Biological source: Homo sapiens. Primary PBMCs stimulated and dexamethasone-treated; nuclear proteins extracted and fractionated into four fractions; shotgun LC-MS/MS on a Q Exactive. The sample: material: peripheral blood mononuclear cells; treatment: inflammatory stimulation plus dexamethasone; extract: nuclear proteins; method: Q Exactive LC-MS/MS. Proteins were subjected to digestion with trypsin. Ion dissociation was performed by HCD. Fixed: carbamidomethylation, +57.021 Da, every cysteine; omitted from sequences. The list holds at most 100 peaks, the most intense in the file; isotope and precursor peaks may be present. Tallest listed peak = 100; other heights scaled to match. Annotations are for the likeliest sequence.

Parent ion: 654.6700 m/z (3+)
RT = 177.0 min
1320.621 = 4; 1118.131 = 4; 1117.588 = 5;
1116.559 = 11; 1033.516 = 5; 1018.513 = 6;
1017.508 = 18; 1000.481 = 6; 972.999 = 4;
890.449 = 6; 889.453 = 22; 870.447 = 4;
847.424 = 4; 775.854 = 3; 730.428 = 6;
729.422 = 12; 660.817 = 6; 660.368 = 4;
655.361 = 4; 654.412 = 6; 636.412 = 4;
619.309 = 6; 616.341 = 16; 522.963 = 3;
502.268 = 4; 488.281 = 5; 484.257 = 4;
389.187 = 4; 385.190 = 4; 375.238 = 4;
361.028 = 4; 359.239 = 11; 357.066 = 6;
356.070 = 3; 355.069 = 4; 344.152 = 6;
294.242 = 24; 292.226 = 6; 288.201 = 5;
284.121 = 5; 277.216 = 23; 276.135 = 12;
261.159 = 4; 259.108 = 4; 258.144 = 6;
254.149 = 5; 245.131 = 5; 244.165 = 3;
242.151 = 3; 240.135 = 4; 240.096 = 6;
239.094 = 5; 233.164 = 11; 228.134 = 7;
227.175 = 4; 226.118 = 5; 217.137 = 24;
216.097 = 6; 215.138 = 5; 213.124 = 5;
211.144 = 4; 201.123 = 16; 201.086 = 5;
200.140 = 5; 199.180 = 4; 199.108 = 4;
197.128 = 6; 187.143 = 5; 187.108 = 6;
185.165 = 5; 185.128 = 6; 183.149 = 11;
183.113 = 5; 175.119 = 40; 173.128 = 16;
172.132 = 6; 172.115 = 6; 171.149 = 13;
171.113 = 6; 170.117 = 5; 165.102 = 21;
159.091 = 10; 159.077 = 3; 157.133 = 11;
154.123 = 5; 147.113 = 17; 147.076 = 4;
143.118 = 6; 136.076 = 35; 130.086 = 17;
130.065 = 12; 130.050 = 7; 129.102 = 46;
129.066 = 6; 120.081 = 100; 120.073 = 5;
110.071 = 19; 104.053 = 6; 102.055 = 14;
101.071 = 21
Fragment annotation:
175.12,y1 +R
288.20,y2 +L
359.24,y3 +A
488.28,y4 +E
616.34,y5 +Q
729.42,y6 +I
889.45,y7 +C
1017.51,y8 +Q
245.13,b2 +ML
502.27,b5 +SAV
1000.48,y8-17
385.19,b4-18
484.26,b5-18
217.14,a2
101.07,imm Q
102.06,imm E
104.05,imm M
730.43,y6 M+1
890.45,y7 M+1
1018.51,y8 M+1
Potential peptides:
  MLSAVSQQVQCIQEALR as its M+1 isotope: 0.90
PTMs: only the fixed ones
Formula: C81H141N25O27S2
Matched intensity: 25%
Bond coverage: 10 of 16
Protein's organism: Homo sapiens
Order taken from the database: M1-L2, S3-V5, S6-V9